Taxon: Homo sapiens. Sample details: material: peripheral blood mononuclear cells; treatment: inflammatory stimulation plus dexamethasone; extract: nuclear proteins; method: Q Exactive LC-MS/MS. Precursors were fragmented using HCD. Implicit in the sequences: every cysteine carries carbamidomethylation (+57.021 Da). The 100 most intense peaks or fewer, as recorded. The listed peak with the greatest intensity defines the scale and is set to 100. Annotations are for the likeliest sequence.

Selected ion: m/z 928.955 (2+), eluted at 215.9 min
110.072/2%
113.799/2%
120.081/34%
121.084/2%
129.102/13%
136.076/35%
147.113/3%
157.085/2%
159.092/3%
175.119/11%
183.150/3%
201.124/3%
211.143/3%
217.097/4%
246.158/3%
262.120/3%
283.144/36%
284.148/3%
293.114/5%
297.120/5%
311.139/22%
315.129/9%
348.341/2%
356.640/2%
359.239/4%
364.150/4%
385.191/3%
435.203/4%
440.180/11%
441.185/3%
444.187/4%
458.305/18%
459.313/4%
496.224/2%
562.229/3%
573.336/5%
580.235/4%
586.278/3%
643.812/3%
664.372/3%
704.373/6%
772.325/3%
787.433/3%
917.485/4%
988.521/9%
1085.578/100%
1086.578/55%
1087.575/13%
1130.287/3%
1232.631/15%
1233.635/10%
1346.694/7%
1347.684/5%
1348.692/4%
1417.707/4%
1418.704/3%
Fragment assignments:
175.119 → y1 +R
246.158 → y2 +A
359.239 → y3 +I
458.305 → y4 +V
573.336 → y5 +D
704.373 → y6 +M
917.485 → y8 +NV
988.521 → y9 +A
1085.578 → y10 +P
1232.631 → y11 +F
1346.694 → y12 +N
1417.707 → y13 +A
311.139 → b2 +FY
440.180 → b3 +E
772.325 → b6 +ANF
283.144 → a2
262.120 → internal NF
293.114 → internal YE
297.120 → internal EAN-H2O
315.129 → internal EAN
364.150 → internal YEA
120.081 → immonium F
136.076 → immonium Y
121.084 → immonium F M+1
284.148 → a2 M+1
441.185 → b3 M+1
1086.578 → y10 M+1
1087.575 → y10 M+2
1233.635 → y11 M+1
1418.704 → y13 M+1
Suggested sequence: FYEANFPANVMDVIAR [0.99]
Source protein: Probable ATP-dependent RNA helicase DDX5 (DDX5, P17844)
Protein's organism: Homo sapiens